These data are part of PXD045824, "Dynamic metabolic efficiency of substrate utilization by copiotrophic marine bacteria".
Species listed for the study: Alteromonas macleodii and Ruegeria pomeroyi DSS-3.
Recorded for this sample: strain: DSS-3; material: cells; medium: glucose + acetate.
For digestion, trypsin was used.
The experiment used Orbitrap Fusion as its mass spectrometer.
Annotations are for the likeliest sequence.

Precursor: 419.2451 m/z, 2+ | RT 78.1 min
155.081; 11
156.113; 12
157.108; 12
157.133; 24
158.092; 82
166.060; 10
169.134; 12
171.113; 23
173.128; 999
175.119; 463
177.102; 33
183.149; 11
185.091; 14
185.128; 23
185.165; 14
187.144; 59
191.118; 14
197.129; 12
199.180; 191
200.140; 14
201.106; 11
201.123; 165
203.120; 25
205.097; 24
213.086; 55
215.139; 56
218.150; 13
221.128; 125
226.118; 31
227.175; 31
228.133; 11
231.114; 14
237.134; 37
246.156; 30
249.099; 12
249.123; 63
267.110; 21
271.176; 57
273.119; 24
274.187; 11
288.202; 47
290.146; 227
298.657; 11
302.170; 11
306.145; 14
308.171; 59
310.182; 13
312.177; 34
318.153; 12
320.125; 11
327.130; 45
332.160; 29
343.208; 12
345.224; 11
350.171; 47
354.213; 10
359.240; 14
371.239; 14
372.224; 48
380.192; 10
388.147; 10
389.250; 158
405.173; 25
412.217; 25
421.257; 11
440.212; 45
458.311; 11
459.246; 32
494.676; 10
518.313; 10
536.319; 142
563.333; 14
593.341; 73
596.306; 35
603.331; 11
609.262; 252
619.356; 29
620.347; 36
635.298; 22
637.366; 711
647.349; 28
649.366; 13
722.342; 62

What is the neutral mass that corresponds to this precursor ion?
Using (m/z − 1.00728) × 2, the mass is 836.476 Da.

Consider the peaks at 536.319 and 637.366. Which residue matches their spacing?
Observed 101.047, residue mass 101.048, matched to threonine (T).

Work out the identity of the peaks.
157.108 → y1-H2O
158.092 → y1-NH3
173.128 → a2
175.119 → y1
187.144 → internal IT-CO
197.129 → internal IT-H2O
201.123 → b2
215.139 → internal IT
221.128 → internal TF-CO
231.114 → internal TF-H2O
249.123 → internal TF
271.176 → y2-NH3
288.202 → y2
302.170 → b3
310.182 → y5-H2O++
332.160 → internal TFT-H2O
350.171 → internal TFT
371.239 → y3-H2O
372.224 → y3-NH3
389.250 → y3
518.313 → y4-H2O
536.319 → y4
619.356 → y5-H2O
637.366 → y5

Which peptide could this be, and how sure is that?
SITFTIR [0.98]